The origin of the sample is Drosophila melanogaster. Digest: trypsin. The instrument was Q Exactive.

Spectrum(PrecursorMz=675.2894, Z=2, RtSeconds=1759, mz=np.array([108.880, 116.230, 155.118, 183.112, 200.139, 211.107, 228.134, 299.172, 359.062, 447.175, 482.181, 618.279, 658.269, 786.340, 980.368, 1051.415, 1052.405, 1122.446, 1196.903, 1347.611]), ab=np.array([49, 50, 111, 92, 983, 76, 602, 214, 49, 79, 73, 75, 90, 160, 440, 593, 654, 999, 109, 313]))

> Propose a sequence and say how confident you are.
1. NIAASC[Carbamidomethyl]DDEQAR [90%]

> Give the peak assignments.
200.139 [a2+] | 211.107 [b2-NH3+] | 228.134 [b2+] | 299.172 [b3+] | 447.175 [y7++] | 482.181 [y8-NH3++] | 618.279 [y5+] | 980.368 [y8+] | 1051.415 [y9+] | 1122.446 [y10+]

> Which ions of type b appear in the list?
b2 and b3.

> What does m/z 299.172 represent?
The ion at m/z 299.172 is b3+, corresponding to the first 3 residues (NIA), charge 1+.